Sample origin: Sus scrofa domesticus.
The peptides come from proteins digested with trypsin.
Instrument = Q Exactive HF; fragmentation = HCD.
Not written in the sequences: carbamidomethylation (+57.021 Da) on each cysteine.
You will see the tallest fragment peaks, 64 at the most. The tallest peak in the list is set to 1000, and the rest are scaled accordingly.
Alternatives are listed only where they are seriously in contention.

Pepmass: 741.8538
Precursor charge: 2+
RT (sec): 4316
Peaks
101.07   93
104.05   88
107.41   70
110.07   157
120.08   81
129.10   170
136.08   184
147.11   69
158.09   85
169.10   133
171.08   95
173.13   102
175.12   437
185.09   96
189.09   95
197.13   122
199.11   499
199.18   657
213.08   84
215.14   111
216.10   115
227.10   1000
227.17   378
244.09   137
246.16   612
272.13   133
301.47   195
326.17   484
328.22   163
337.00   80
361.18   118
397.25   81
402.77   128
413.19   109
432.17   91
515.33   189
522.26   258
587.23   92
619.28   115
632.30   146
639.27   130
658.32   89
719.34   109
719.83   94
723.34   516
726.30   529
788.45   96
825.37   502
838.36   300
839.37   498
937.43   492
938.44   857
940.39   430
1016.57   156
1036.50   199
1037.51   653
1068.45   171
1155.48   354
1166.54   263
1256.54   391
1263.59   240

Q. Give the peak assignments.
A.
y1 +R: 175.12
y2 +A: 246.16
y3 +D: 361.18
y5 +YD: 639.27
y6 +S: 726.30
y7 +V: 825.37
y7^2+: 413.19
y8 +D: 940.39
y9 +Q: 1068.45
y10 +S: 1155.48
y11 +T: 1256.54
b2 +LL: 227.17
b3 +T: 328.22
y1-NH3: 158.09
b4-H2O: 397.25
a2: 199.18
int TSQD: 432.17
Q immonium: 101.07
Y immonium: 136.08

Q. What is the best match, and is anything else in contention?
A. LLTSQDVSYDDAR
Estimated probability: 0.99
Also possible: n/a

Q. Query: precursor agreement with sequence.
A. The calculated value is m/z 741.8572, and the resulting error is -4.6 ppm.

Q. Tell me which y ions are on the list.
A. y1, y2, y3, y5, y6, y7, y8, y9, y10 and y11.